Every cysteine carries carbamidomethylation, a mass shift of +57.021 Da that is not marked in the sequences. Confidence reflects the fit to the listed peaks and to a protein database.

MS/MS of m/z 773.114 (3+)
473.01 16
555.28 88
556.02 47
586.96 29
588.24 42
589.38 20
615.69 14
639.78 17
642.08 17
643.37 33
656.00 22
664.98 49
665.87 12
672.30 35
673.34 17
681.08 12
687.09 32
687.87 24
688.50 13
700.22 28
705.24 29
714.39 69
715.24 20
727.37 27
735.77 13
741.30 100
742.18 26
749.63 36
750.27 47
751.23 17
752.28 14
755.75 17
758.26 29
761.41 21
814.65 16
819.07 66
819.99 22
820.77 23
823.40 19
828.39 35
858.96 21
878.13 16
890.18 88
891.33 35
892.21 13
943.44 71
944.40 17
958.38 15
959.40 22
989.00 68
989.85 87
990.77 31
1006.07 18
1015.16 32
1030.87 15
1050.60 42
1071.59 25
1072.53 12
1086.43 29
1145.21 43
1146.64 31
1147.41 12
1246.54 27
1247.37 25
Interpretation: TRALISVSDKTGVVAFAQALAAK
Certainty: almost certain
Not ruled out: nothing close
Mods: none
Explained intensity: 52%
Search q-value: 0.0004
Protein's organism: Trichococcus patagoniensis
Order not shown by the fragments: T1-R2, A3-I5, S6-V7, G12-V13, Q18-A19
Peak assignments:
* 555.28 = b5
* 586.96 = b11²⁺
* 588.24 = y18³⁺
* 656.00 = b13-H2O²⁺
* 664.98 = b13²⁺
* 672.30 = y7
* 673.34 = y7 13C
* 714.39 = b14²⁺
* 741.30 = b7
* 742.18 = b7 13C
* 750.27 = b15²⁺
* 823.40 = b16²⁺
* 828.39 = b8
* 858.96 = b17²⁺
* 890.18 = y9
* 891.33 = y9 13C
* 943.44 = b9
* 944.40 = b9 13C
* 958.38 = b19²⁺
* 1006.07 = b20-H2O²⁺
* 1015.16 = b20²⁺
* 1030.87 = y21²⁺
* 1050.60 = b21²⁺
* 1071.59 = b10
* 1072.53 = b10 13C
* 1086.43 = b22²⁺
* 1246.54 = y13
* 1247.37 = y13 13C

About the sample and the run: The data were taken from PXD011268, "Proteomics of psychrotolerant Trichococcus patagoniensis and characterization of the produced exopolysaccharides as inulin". The origin of the sample is Trichococcus patagoniensis. The protease here was trypsin. The instrument in this experiment was LTQ Orbitrap; ions were fragmented by CID. Fragment masses are of low resolution, good to about 0.5 m/z.